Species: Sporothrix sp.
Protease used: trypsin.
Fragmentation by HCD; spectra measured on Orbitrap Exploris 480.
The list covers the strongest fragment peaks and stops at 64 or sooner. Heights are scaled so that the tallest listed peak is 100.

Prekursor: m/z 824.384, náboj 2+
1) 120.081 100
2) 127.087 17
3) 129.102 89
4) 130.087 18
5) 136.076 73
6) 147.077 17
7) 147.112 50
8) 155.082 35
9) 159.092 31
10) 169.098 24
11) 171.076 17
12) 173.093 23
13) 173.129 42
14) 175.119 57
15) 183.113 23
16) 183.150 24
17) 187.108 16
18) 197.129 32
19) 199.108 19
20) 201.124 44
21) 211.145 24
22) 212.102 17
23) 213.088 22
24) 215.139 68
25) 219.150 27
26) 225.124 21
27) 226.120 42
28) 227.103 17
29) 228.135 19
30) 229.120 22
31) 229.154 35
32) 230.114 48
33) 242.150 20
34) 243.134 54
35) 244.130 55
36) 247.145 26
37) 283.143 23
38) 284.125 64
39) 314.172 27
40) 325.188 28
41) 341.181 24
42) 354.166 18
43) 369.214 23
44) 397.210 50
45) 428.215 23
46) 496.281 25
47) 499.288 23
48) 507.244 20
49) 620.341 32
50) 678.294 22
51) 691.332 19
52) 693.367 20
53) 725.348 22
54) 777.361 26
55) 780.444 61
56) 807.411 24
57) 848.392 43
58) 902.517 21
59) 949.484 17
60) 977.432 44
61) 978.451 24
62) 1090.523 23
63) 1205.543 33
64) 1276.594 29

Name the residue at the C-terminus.
It is arginine (R).

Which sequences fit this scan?
ELEADLEAVQEMDR
Confidence in the match: 99%
Competing matches: -

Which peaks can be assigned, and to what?
175.119: y1
678.294: y5
777.361: y6
848.392: y7
977.432: y8
1090.523: y9
1205.543: y10
1276.594: y11
243.134: b2
225.124: b2-H2O
354.166: b3-H2O
215.139: a2
314.172: int. LEA
428.215: int. EAVQ

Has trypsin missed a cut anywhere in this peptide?
The peptide contains none.

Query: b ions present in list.
b2.